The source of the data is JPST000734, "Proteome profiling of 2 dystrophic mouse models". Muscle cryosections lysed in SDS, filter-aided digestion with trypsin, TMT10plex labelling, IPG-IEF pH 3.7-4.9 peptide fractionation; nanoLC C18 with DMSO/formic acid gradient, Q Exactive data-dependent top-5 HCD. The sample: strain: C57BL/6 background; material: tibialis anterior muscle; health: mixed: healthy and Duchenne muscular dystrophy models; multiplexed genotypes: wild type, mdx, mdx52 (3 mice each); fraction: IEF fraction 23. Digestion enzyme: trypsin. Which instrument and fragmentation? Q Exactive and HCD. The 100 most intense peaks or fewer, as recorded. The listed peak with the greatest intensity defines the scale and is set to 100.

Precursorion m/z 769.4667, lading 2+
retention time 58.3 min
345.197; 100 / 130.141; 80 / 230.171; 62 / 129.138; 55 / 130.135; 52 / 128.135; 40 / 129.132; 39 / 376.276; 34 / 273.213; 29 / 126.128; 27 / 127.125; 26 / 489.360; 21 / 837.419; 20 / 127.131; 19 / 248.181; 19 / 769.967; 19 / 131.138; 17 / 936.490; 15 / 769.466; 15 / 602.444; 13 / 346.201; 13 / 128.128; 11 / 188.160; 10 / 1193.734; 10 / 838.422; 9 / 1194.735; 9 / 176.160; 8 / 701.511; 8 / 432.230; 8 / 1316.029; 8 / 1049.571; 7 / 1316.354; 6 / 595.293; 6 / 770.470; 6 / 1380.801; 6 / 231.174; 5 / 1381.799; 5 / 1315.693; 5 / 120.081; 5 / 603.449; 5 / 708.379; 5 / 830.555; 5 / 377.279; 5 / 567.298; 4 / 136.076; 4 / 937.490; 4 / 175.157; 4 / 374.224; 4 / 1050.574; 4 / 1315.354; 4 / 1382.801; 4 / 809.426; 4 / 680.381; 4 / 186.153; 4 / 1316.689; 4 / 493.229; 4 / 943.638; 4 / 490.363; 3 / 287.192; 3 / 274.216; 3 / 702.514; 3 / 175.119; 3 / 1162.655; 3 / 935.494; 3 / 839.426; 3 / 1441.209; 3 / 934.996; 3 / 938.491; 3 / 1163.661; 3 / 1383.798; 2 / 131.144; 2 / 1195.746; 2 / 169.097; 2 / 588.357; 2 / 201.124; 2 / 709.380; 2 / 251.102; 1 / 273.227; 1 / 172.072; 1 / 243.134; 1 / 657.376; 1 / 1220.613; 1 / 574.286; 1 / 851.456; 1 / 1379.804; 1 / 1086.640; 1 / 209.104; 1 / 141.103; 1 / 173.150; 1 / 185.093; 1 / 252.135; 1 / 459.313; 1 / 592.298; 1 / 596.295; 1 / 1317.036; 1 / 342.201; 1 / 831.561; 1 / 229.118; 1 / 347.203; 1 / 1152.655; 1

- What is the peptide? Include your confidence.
  #1 (+229.16)-N(+0.98)SYLEVLLK(+229.16)	99%

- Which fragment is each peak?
  376.276 y1+
489.360 y2+
602.444 y3+
701.511 y4+
830.555 y5+
943.638 y6+
1193.734 y8+
345.197 b1+
432.230 b2+
595.293 b3+
708.379 b4+
837.419 b5+
936.490 b6+
1049.571 b7+
1162.655 b8+
567.298 a3+
680.381 a4+
809.426 a5+
769.466 precursor++
201.124 int. EV-CO
229.118 int. EV
243.134 int. LE
251.102 int. SY
342.201 int. LEV
493.229 int. SYLE
136.076 Y immonium
230.171 intact tag
126.128 reporter
127.125 reporter
127.131 reporter
128.128 reporter
128.135 reporter
129.132 reporter
129.138 reporter
130.135 reporter
130.141 reporter
131.138 reporter
131.144 reporter
231.174 intact tag isotope
346.201 b1+ isotope
347.203 b1+ 2nd isotope
377.279 y1+ isotope
490.363 y2+ isotope
596.295 b3+ isotope
603.449 y3+ isotope
702.514 y4+ isotope
709.380 b4+ isotope
769.967 precursor++ isotope
770.470 precursor++ 2nd isotope
831.561 y5+ isotope
838.422 b5+ isotope
839.426 b5+ 2nd isotope
937.490 b6+ isotope
938.491 b6+ 2nd isotope
1050.574 b7+ isotope
1163.661 b8+ isotope
1194.735 y8+ isotope
1195.746 y8+ 2nd isotope

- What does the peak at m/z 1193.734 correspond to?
  It is y8+ at m/z 1193.734: the last 8 residues (SYLEVLLK), charge 1+.

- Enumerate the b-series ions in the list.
  b1, b2, b3, b4, b5, b6, b7 and b8.